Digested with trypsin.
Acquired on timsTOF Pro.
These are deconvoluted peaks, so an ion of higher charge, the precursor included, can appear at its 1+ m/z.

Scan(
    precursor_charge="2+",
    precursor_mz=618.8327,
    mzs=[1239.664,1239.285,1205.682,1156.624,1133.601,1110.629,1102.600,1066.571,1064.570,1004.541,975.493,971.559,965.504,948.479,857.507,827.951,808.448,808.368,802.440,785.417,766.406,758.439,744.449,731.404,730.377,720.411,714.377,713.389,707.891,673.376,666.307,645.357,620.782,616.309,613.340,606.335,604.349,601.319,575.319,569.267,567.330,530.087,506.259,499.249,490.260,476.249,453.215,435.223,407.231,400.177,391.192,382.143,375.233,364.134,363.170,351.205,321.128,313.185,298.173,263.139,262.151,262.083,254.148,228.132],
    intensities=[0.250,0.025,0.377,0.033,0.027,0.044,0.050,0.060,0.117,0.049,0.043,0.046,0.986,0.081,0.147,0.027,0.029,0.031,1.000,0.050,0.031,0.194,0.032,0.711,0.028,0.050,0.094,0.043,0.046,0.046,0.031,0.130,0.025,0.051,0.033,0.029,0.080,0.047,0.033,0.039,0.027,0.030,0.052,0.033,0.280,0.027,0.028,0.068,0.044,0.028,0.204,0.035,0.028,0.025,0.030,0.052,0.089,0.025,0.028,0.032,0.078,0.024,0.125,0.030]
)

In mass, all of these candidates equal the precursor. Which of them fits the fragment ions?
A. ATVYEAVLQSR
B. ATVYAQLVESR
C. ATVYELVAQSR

Answer: B (ATVYAQLVESR).

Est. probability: 99%
Annotated peaks: y2 at 262.151 | y3 at 391.192 | y4 at 490.260 | y6 at 731.404 | y7 at 802.440 | y8 at 965.504 | y9 at 1064.570 | b4 at 435.223 | b5 at 506.259 | y6-H2O at 713.389 | y6-NH3 at 714.377 | y7-NH3 at 785.417 | y8-NH3 at 948.479 | b3-H2O at 254.148 | b6-H2O at 616.309 | b7-NH3 at 730.377 | a4 at 407.231 | int(VY) at 263.139 | int(AQL) at 313.185 | int(YAQL) at 476.249